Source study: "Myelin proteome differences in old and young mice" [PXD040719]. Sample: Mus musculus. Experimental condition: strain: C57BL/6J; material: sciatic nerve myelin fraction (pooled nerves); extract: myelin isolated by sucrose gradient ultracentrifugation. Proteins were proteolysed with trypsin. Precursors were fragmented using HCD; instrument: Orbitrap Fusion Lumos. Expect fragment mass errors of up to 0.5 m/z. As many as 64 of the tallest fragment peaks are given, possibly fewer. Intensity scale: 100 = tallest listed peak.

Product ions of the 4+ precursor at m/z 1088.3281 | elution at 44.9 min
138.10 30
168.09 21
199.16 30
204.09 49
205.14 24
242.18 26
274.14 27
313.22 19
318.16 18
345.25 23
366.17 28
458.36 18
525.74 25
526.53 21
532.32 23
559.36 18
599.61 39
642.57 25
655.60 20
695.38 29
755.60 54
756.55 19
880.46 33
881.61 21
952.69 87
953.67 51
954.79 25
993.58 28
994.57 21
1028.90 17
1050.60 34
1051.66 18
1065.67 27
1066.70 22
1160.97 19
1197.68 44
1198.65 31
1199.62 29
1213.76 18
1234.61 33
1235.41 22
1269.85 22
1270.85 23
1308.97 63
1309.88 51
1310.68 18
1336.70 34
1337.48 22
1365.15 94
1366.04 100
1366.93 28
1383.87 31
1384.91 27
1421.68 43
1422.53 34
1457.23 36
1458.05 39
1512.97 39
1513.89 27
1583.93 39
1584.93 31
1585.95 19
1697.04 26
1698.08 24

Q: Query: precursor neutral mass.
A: First m/z − 1.00728, then × 4: 4349.283 Da.

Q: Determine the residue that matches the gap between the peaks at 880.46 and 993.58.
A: Gap 113.12: leucine or isoleucine (L/I), residue mass 113.08.

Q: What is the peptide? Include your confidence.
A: LISM(ox)AYGQIGM(ox)IQALGGFFTYFVILAENGFLPFHLLGIR
Estimated probability: 99%

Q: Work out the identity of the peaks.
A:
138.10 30 n/a
168.09 21 n/a
199.16 30 a2
204.09 49 n/a
205.14 24 n/a
242.18 26 n/a
274.14 27 n/a
313.22 19 n/a
318.16 18 n/a
345.25 23 y3
366.17 28 n/a
458.36 18 y4
525.74 25 n/a
526.53 21 n/a
532.32 23 b5
559.36 18 n/a
599.61 39 n/a
642.57 25 n/a
655.60 20 n/a
695.38 29 b6
755.60 54 b14 2+
756.55 19 n/a
880.46 33 b8
881.61 21 b8 13C
952.69 87 y8
953.67 51 y8 13C
954.79 25 n/a
993.58 28 b9
994.57 21 b9 13C
1028.90 17 y18 2+
1050.60 34 b10
1051.66 18 b10 13C
1065.67 27 y9
1066.70 22 n/a
1160.97 19 y20 2+
1197.68 44 b11
1198.65 31 b11 13C
1199.62 29 n/a
1213.76 18 n/a
1234.61 33 y21 2+
1235.41 22 n/a
1269.85 22 y11
1270.85 23 n/a
1308.97 63 n/a
1309.88 51 n/a
1310.68 18 n/a
1336.70 34 y23 2+
1337.48 22 n/a
1365.15 94 y24 2+
1366.04 100 n/a
1366.93 28 n/a
1383.87 31 y12
1384.91 27 y12 13C
1421.68 43 y25 2+
1422.53 34 n/a
1457.23 36 y26 2+
1458.05 39 n/a
1512.97 39 y13
1513.89 27 y13 13C
1583.93 39 y14
1584.93 31 y14 13C
1585.95 19 n/a
1697.04 26 y15
1698.08 24 y15 13C

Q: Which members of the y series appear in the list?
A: y3, y4, y8, y9, y11, y12, y13, y14, y15, y18, y20, y21, y23, y24, y25 and y26.

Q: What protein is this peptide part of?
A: Sodium/potassium-transporting ATPase subunit alpha-1 (Atp1a1, Q8VDN2), residues 849 to 887.

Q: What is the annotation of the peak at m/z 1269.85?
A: The signal at m/z 1269.85 is annotated y11: the last 11 residues (GFLPFHLLGIR), charge 1+.

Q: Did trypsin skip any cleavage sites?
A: None.